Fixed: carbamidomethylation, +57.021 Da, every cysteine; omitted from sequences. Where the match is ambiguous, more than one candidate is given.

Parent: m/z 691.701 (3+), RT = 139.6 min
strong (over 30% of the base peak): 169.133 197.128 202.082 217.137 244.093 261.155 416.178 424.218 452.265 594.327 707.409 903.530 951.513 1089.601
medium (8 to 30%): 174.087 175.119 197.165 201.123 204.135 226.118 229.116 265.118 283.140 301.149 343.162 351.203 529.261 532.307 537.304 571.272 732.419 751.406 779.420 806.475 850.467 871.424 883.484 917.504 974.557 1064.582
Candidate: NSVDIVNELDAPVLGLYGGK (99%)
PTMs: none
Molecular formula: C92H149N23O31
Theoretical neutral mass: 2072.0790 Da
Share of listed intensity explained: 73%
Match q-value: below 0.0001
Protein: Carboxymethylenebutenolidase (Dienelactone hydrolase) (Rmet_2622, Q1LK27)
Protein positions: 203-222
Species: Cupriavidus metallidurans
Measured neutral mass: 2072.081 Da
Residues whose order the peaks leave open: N1-S2, V6-E8, G19-K20
Peak identities: y9 at 903.530; y7 at 707.409; y6 at 594.327; int(PV-CO) at 169.133; y4 at 424.218; b4 at 416.178; y3 at 261.155; int(PV) at 197.128; y11 at 1089.601; b2 at 202.082; int(NE) at 244.093; y9^2+ at 452.265; int(DI) at 229.116; b3 at 301.149; y8 at 806.475; a2 at 174.087; b3-H2O at 283.140; int(DI-CO) at 201.123; b5 at 529.261; y10 at 974.557; y2 at 204.135; b8 at 871.424; y5 at 537.304; int(VNE) at 343.162

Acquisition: Derived from Cupriavidus metallidurans CH34. Sample conditions: medium: Tris-buffered mineral salt medium with sodium gluconate. Digest: trypsin. Fragmentation: HCD; instrument: Orbitrap Exploris 480.